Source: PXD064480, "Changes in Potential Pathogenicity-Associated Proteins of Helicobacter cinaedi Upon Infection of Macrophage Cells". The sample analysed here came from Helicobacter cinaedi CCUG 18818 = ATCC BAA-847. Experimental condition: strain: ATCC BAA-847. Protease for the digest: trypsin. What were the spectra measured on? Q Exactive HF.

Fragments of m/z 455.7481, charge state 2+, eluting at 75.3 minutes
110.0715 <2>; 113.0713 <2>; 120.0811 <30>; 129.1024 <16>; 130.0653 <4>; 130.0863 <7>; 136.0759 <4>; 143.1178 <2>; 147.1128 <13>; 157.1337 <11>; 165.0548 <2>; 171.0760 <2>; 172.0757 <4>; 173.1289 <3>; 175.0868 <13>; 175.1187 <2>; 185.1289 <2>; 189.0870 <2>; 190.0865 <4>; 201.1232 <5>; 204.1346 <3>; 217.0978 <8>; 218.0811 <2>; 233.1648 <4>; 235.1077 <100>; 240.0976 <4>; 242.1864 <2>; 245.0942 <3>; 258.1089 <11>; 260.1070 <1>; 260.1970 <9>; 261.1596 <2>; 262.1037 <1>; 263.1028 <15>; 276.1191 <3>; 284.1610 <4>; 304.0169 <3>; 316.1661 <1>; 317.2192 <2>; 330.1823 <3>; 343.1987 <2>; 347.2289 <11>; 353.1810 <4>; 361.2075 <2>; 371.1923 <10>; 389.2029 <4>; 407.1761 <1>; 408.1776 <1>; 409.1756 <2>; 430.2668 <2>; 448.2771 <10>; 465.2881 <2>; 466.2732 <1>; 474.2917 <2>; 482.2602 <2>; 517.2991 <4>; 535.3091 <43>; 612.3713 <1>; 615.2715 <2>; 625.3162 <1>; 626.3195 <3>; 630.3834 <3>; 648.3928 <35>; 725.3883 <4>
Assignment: DFISTSLK
Confidence: firm, 99%
PTMs: none | Formula: C41H67N9O14 | Monoisotopic mass: 909.4807 Da | Error: +1.0 ppm | Bonds covered: 6 of 7 | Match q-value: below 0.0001 | Neutral mass: 909.482 Da
Fragment annotation:
110.0715 <2> unassigned; 113.0713 <2> unassigned; 120.0811 <30> imm(F); 129.1024 <16> y1-H2O; 130.0653 <4> unassigned; 130.0863 <7> y1-NH3; 136.0759 <4> unassigned; 143.1178 <2> unassigned; 147.1128 <13> y1; 157.1337 <11> unassigned; 165.0548 <2> unassigned; 171.0760 <2> internal-ST-H2O; 172.0757 <4> unassigned; 173.1289 <3> internal-IS-CO; 175.0868 <13> unassigned; 175.1187 <2> unassigned; 185.1289 <2> unassigned; 189.0870 <2> internal-ST; 190.0865 <4> unassigned; 201.1232 <5> internal-IS; 204.1346 <3> unassigned; 217.0978 <8> unassigned; 218.0811 <2> unassigned; 233.1648 <4> internal-FI-CO; 235.1077 <100> a2; 240.0976 <4> unassigned; 242.1864 <2> y2-H2O; 245.0942 <3> b2-H2O; 258.1089 <11> internal-STS-H2O; 260.1070 <1> unassigned; 260.1970 <9> y2; 261.1596 <2> internal-FI; 262.1037 <1> unassigned; 263.1028 <15> b2; 276.1191 <3> internal-STS; 284.1610 <4> unassigned; 304.0169 <3> unassigned; 316.1661 <1> unassigned; 317.2192 <2> unassigned; 330.1823 <3> unassigned; 343.1987 <2> unassigned; 347.2289 <11> y3; 353.1810 <4> unassigned; 361.2075 <2> unassigned; 371.1923 <10> unassigned; 389.2029 <4> internal-ISTS; 407.1761 <1> unassigned; 408.1776 <1> unassigned; 409.1756 <2> unassigned; 430.2668 <2> y4-H2O; 448.2771 <10> y4; 465.2881 <2> unassigned; 466.2732 <1> unassigned; 474.2917 <2> unassigned; 482.2602 <2> unassigned; 517.2991 <4> y5-H2O; 535.3091 <43> y5; 612.3713 <1> unassigned; 615.2715 <2> unassigned; 625.3162 <1> unassigned; 626.3195 <3> unassigned; 630.3834 <3> y6-H2O; 648.3928 <35> y6; 725.3883 <4> unassigned